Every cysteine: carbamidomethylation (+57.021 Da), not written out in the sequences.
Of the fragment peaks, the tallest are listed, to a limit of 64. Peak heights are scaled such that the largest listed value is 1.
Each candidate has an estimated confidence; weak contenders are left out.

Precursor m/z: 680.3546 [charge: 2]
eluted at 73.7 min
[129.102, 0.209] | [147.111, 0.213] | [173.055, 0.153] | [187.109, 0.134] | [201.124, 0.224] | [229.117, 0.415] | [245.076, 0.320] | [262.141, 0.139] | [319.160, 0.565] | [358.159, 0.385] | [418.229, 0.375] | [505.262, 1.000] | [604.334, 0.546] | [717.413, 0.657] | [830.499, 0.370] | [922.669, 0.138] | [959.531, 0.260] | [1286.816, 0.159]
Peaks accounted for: 147.111 y1 | 262.141 y2 | 319.160 y3 | 418.229 y4 | 505.262 y5 | 604.334 y6 | 717.413 y7 | 830.499 y8 | 959.531 y9 | 173.055 b2 | 129.102 y1-H2O | 187.109 int(VS) | 201.124 int(DL-CO) | 229.117 int(DL) | 245.076 int(DE) | 358.159 int(LDE)
Leading candidate: GDLDEILVSVGDK
Probability correct: 0.99
Mods: none
Elemental formula: C58H98N14O23
Monoisotopic mass: 1358.6929 Da
Error: +1.3 ppm
Cleavages seen: 10 of 12
Source protein: Uncharacterized protein (SP_0785, A0A0H2UPI5)
Residues: 81-93
Protein's organism: Streptococcus pneumoniae
Order not fixed by the main ion series: G1-D2, L3-D4

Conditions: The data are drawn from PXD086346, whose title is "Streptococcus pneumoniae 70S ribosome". The sample was sourced from Streptococcus pneumoniae TIGR4. Sample details: strain: TIGR4; material: purified 70S ribosome; genotype: wild type; extract: in-gel trypsin digest, three gel slices. Peptides were generated by digestion with trypsin. The mass spectrometer used for acquisition was Q Exactive HF.